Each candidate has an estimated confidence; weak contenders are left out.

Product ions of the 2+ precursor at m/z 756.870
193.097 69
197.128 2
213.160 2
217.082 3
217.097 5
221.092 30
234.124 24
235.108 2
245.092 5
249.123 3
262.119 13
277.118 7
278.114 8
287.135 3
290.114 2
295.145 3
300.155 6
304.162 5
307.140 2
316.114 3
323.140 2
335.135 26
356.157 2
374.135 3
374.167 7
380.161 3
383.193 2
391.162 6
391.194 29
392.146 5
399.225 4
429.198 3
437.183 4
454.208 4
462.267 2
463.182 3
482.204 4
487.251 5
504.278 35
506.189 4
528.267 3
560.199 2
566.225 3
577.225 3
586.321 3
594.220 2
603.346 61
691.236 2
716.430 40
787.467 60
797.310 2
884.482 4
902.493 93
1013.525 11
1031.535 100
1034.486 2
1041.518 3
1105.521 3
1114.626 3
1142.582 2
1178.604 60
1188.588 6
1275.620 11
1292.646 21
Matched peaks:
- 193.10: a2
- 213.16: internal-IV
- 217.08: internal-SE
- 221.09: b2
- 234.12: internal-NF-CO
- 249.12: internal-FE-CO
- 262.12: internal-NF
- 277.12: internal-FE
- 278.11: internal-YN
- 287.14: y2-NH3
- 300.16: internal-DAI
- 304.16: y2
- 307.14: a3
- 316.11: internal-EDA
- 335.14: b3
- 374.14: internal-FED-H2O
- 374.17: y3-NH3
- 391.16: internal-NFE
- 391.19: y3
- 392.15: internal-FED
- 399.23: internal-DAIV
- 429.20: internal-EDAI
- 454.21: a4
- 463.18: internal-FEDA
- 482.20: b4
- 487.25: y4-NH3
- 504.28: y4
- 506.19: internal-NFED
- 586.32: y5-NH3
- 594.22: b5-NH3
- 603.35: y5
- 716.43: y6
- 787.47: y7
- 797.31: b7
- 884.48: y8-H2O
- 902.49: y8
- 1013.53: y9-H2O
- 1031.54: y9
- 1105.52: b10-NH3
- 1178.60: y10
- 1275.62: y11-NH3
- 1292.65: y11
Putative peptide: GYNFEDAIVLSER (prob. 99%)
Theoretical neutral mass: 1511.7256 Da
Bond coverage: 10 of 12
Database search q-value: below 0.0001
Taxon: Chlorobaculum tepidum
Observed mass: 1511.725 Da

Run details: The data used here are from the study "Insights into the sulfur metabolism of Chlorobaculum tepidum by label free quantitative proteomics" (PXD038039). The sample is from Chlorobaculum tepidum TLS. Conditions of this sample: material: whole cell lysate; time: 20 hours post incubation. Protease: trypsin. For these spectra the fragmentation method was HCD.